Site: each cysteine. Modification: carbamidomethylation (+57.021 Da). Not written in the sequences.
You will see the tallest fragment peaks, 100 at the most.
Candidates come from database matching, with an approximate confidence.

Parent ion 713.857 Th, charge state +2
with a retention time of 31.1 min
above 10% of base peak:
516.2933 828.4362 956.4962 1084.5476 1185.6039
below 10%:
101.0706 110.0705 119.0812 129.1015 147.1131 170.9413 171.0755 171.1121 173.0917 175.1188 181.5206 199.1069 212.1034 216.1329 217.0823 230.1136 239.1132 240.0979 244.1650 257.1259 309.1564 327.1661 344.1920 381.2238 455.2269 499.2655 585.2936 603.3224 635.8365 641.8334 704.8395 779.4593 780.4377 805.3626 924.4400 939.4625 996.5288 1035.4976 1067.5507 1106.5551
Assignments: 175.1188 y1, 516.2933 y4, 603.3224 y5, 828.4362 y7, 956.4962 y8, 1084.5476 y9, 1185.6039 y10, 641.8334 y11 2+, 499.2655 y4-NH3, 939.4625 y8-NH3, 171.1121 int PT-CO, 199.1069 int PT, 212.1034 int TQ-H2O, 230.1136 int TQ, 257.1259 int QQ, 309.1564 int PTQ-H2O, 327.1661 int PTQ, 455.2269 int PTQQ, 101.0706 imm Q
Proposed peptides:
#1 GSPTQQPQSPPFR [confident]
Modifications: none
Calculated monoisotopic mass: 1425.7001 Da
Share of listed intensity explained: 70%
Bonds covered: 8 of 12
Organism: Toxoplasma gondii
Measured neutral mass: 1425.699 Da

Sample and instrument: This sample is of Toxoplasma gondii ME49 origin. Conditions of this sample: strain: ME49; extract: in-gel tryptic digest. Peptides were produced with trypsin as the protease. For these measurements the instrument was Orbitrap Eclipse.